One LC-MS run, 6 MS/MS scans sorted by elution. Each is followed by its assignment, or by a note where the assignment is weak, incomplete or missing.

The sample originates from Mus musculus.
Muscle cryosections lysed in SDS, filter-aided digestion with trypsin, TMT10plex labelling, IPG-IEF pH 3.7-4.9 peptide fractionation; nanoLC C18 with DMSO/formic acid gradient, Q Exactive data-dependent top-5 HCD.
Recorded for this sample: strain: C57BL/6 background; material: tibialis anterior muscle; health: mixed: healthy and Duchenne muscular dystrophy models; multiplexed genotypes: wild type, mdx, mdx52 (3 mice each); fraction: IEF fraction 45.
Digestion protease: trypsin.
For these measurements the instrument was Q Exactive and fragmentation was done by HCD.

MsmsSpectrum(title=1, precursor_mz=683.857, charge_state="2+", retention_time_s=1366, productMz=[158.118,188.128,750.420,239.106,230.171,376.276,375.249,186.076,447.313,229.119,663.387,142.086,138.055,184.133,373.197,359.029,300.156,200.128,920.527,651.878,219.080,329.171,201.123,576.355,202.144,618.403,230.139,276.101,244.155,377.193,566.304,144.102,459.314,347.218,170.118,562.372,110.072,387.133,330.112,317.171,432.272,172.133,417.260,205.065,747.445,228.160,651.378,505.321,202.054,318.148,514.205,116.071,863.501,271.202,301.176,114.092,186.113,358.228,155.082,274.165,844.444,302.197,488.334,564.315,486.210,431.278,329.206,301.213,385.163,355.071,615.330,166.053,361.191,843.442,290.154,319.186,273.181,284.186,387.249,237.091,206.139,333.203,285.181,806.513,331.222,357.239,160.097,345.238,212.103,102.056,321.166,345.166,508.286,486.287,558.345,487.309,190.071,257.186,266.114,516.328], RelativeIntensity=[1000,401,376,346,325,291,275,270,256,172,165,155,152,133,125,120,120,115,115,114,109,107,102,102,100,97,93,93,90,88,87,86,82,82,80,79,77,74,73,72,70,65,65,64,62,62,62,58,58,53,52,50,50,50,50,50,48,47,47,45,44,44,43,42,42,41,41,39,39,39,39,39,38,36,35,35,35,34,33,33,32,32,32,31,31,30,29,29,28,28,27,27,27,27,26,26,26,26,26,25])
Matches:
1) VEAM(+15.99)GISSEAK(+229.16) (confidence 0.99)
Monoisotopic mass: 1365.7013 Da; Bonds covered: 9 of 10; Protein's organism: Mus musculus; Order not shown by the fragments: V1-E2
Fragment annotation: Imm-E = 102.056 | a2+ = 201.123 | b2+ = 229.119 | tag ion = 230.171 | b3+ = 300.156 | y1+ = 376.276 | y2+ = 447.313 | y3-H2O+ = 558.345 | y3+ = 576.355 | y4+ = 663.387 | y5+ = 750.420 | y6+ = 863.501 | y7+ = 920.527

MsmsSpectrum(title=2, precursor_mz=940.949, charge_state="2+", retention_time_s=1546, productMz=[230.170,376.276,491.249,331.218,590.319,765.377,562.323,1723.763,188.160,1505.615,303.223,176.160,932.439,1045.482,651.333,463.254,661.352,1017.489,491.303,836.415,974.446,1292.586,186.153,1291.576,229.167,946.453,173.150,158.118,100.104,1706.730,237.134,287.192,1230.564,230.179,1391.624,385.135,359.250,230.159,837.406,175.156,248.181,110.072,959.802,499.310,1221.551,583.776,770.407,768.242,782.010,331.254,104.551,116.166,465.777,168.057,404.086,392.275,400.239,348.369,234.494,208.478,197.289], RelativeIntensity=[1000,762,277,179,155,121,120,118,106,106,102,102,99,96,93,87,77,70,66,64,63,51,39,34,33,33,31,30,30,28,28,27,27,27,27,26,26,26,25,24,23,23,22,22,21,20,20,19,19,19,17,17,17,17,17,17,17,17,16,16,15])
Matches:
1) (+229.16)-TC(+57.02)VAD(-18.01)ESAANC(+57.02)DK(+229.16) (confidence 0.65)
2) (+229.16)-TC(+57.02)VADE(-18.01)SAANC(+57.02)DK(+229.16) (confidence 0.10)
3) (+229.16)-TC(+57.02)VADES(-18.01)AANC(+57.02)DK(+229.16) (confidence 0.10)
The peaks do not settle the modification site.
Protein's organism: Mus musculus
Fragment annotation (best match): tag ion = 230.170 | a1+ = 303.223 | b1+ = 331.218 | y1-NH3+ = 359.250 | y1+ = 376.276 | AD(-18.01)ES internal = 385.135 | a2+ = 463.254 | b2+ = 491.249 | y2+ = 491.303 | a3+ = 562.323 | b3+ = 590.319 | y3+ = 651.333 | b4+ = 661.352 | y4+ = 765.377 | y5+ = 836.415 | p-NH3++ = 932.439 | a7+ = 946.453 | b7+ = 974.446 | a8+ = 1017.489 | b8+ = 1045.482 | b10+ = 1230.564 | y10+ = 1291.576 | y10+ 13C = 1292.586 | b12+ = 1505.615

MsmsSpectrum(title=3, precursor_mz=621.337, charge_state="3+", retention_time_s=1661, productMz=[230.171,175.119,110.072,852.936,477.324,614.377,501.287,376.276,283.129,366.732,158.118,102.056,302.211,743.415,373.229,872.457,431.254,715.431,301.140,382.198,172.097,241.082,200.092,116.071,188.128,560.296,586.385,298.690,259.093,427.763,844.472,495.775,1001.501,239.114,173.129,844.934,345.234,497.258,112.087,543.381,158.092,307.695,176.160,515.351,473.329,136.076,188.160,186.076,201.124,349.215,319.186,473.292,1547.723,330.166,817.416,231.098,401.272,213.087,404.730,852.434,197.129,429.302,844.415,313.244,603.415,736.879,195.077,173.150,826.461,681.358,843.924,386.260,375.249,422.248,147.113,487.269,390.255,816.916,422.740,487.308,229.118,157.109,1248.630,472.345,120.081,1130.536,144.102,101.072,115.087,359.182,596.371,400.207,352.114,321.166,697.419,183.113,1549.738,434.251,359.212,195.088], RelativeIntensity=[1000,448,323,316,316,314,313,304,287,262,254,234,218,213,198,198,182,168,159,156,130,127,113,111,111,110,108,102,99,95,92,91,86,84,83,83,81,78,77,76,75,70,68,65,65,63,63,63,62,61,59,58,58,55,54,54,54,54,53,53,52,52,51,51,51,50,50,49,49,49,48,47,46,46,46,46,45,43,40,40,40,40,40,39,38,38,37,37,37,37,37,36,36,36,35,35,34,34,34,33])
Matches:
1) (+229.16)-E(+14.02)QLEEEEEAK(+229.16)R (confidence 0.90)
Monoisotopic mass: 1860.9835 Da; Bonds covered: 9 of 10; Protein's organism: Mus musculus; Order not shown by the fragments: A9-K10
Fragment annotation: Imm-Q = 101.072 | Imm-E = 102.056 | Imm-R-NH3 = 112.087 | y1-H2O+ = 157.109 | y1-NH3+ = 158.092 | y1+ = 175.119 | tag ion = 230.171 | y3++ = 302.211 | a1+ = 345.234 | y4++ = 366.732 | b1+ = 373.229 | y5-H2O++ = 422.248 | y5-NH3++ = 422.740 | y5++ = 431.254 | a2+ = 473.292 | y6++ = 495.775 | y10+++ = 497.258 | b2+ = 501.287 | y2-NH3+ = 515.351 | y7++ = 560.296 | y3+ = 603.415 | b3+ = 614.377 | y9++ = 681.358 | y4-NH3+ = 715.431 | y10-NH3++ = 736.879 | b4+ = 743.415 | y5-NH3+ = 844.472 | b5+ = 872.457 | b6+ = 1001.501 | b7+ = 1130.536 | y8+ = 1248.630

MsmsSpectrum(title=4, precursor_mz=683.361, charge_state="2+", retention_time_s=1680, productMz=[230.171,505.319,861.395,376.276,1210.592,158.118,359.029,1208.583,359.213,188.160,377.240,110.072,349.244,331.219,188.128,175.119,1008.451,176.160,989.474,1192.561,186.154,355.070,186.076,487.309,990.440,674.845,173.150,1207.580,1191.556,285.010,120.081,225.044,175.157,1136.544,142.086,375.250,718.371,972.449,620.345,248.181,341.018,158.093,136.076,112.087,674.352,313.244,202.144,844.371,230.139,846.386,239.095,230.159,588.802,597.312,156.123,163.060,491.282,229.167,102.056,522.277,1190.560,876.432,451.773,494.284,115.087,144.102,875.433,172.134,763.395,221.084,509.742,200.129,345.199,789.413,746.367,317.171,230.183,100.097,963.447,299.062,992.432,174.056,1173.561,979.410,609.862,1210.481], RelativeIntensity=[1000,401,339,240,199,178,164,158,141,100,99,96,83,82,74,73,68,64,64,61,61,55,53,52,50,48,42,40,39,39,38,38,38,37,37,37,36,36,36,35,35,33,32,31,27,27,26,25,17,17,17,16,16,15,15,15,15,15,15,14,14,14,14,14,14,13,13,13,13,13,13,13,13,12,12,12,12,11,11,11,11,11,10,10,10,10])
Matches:
1) (+229.16)-FND(-18.01)GTDEK(+229.16) (confidence 0.80)
2) (+229.16)-FNDGT(-18.01)DEK(+229.16) (confidence 0.05)
3) another sequence or form (confidence 0.15)
The peaks do not settle the modification site.
Protein's organism: Mus musculus
Fragment annotation (best match): Imm-E = 102.056 | Imm-F = 120.081 | tag ion = 230.171 | a1+ = 349.244 | y1+ = 376.276 | b1+ = 377.240 | y2-H2O+ = 487.309 | b2+ = 491.282 | y2+ = 505.319 | y3+ = 620.345 | p-H2O++ = 674.352 | p-NH3++ = 674.845 | a5+ = 718.371 | b5+ = 746.367 | b6-NH3+ = 844.371 | b6+ = 861.395 | y6+ = 875.433 | y6+ 13C = 876.432 | y7-NH3+ = 972.449 | y7+ = 989.474 | b7+ = 990.440

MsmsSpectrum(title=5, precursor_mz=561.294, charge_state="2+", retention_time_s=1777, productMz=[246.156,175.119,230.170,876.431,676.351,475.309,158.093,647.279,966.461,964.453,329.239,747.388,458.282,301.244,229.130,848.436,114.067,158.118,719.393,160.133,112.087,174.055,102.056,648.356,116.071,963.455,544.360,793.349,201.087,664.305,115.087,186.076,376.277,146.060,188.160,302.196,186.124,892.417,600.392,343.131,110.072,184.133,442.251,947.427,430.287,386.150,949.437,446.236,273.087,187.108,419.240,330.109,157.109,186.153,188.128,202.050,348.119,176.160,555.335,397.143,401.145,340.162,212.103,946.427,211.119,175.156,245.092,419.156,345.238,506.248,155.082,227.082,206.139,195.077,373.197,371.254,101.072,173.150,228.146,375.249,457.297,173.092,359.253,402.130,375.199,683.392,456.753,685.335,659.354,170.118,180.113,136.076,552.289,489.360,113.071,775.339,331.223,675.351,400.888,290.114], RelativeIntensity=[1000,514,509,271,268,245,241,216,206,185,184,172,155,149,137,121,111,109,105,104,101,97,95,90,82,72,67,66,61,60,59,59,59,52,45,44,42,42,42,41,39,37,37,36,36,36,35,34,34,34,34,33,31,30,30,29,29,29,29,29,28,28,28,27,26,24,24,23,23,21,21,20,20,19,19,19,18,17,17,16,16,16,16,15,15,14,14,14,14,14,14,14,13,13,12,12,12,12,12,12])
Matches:
1) (+229.16)-VEW(+31.99)AEAR (confidence 0.90)
Monoisotopic mass: 1120.5716 Da; Bonds covered: 6 of 6; Protein's organism: Mus musculus; Order not shown by the fragments: none
Fragment annotation: Imm-E = 102.056 | Imm-R-NH3 = 112.087 | y1-H2O+ = 157.109 | y1-NH3+ = 158.093 | AE-CO internal = 173.092 | y1+ = 175.119 | AE internal = 201.087 | y2-H2O+ = 228.146 | y2-NH3+ = 229.130 | tag ion = 230.170 | y2+ = 246.156 | W(+31.99)A internal = 290.114 | a1+ = 301.244 | b1+ = 329.239 | EW(+31.99)-H2O internal = 330.109 | EW(+31.99) internal = 348.119 | y3+ = 375.199 | EW(+31.99)A-H2O internal = 401.145 | EW(+31.99)A internal = 419.156 | a2+ = 430.287 | y4+ = 446.236 | b2+ = 458.282 | p-H2O++ = 552.289 | y5-NH3+ = 647.279 | a3+ = 648.356 | y5+ = 664.305 | b3+ = 676.351 | a4+ = 719.393 | b4+ = 747.388 | y6-H2O+ = 775.339 | y6+ = 793.349 | a5+ = 848.436 | b5+ = 876.431

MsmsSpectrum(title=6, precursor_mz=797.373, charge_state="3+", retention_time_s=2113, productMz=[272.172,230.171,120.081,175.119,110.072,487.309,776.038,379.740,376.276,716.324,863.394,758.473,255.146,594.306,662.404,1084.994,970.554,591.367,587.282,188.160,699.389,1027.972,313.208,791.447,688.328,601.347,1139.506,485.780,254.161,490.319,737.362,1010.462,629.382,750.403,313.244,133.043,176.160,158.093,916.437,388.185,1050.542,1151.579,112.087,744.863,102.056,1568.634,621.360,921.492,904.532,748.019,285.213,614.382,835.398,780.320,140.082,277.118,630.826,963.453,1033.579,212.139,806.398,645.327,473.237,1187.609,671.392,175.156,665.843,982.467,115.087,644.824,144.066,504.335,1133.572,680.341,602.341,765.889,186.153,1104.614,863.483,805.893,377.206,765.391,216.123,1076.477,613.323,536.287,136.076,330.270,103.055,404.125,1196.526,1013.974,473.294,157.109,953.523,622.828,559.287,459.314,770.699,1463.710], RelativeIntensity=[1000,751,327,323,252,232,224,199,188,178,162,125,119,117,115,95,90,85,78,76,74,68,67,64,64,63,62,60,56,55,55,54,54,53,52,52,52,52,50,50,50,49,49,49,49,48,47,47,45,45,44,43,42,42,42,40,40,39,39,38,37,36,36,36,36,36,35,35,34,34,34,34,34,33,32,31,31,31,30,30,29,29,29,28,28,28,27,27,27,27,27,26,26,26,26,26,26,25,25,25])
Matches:
1) (+229.16)-M(+15.99)C(+57.02)NEFFEGC(+57.02)PDK(+229.16)EPR (confidence 0.99)
Monoisotopic mass: 2389.0907 Da; Bonds covered: 8 of 14; Protein's organism: Mus musculus; Termini: one end was not made by the enzyme; Order not shown by the fragments: C2-E4, F6-E7, G8-C9, P10-D11, K12-E13
Fragment annotation: Imm-E = 102.056 | Imm-R-NH3 = 112.087 | Imm-F = 120.081 | Imm-C(cam) = 133.043 | y1-H2O+ = 157.109 | y1-NH3+ = 158.093 | y1+ = 175.119 | tag ion = 230.171 | y2-H2O+ = 254.161 | y2-NH3+ = 255.146 | y2+ = 272.172 | b1+ = 377.206 | y4++ = 379.740 | C(+57.02)NE internal = 404.125 | b2-CH4SO+ = 473.237 | y6++ = 485.780 | b3-CH4SO+ = 587.282 | y8++ = 594.306 | PDK(+229.16)E internal = 699.389 | b4-CH4SO+ = 716.324 | y4+ = 758.473 | p-CH4SO+++ = 776.038 | b4+ = 780.320 | y11++ = 805.893 | y11++ 13C = 806.398 | b5-CH4SO+ = 863.394 | y6-NH3+ = 953.523 | y6+ = 970.554 | b6-CH4SO+ = 1010.462 | b7-CH4SO+ = 1139.506 | y8+ = 1187.609 | b8-CH4SO+ = 1196.526 | y10+ = 1463.710 | b11-CH4SO+ = 1568.634